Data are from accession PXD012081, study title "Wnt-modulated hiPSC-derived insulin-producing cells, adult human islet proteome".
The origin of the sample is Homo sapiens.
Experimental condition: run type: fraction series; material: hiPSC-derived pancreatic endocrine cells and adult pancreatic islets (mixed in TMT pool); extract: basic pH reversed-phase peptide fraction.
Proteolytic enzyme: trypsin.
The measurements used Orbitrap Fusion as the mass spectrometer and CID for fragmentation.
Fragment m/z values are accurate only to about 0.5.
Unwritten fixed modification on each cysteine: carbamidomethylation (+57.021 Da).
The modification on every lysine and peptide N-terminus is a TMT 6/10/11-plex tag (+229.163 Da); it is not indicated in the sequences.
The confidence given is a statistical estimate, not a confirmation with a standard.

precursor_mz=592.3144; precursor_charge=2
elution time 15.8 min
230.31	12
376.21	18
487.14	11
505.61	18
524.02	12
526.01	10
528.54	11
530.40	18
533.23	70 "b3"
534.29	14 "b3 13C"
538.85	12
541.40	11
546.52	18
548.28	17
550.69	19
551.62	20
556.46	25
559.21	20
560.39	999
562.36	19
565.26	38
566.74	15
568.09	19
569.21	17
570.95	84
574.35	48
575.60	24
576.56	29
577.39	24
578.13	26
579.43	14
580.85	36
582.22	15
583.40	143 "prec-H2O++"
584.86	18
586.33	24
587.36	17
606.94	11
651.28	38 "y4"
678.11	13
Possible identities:
1. GMDM(ox)GAK, probability 85%
Modified residues: oxidation on M4; Chemical formula: C43[13C]8H88N10[15N]2O15S2; Theoretical neutral mass: 1182.6143 Da; Error: -0.0 ppm; Share of listed intensity explained: 13%; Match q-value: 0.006; From protein: Prolow-density lipoprotein receptor-related protein 1 (LRP1, Q07954); Residues: 540-546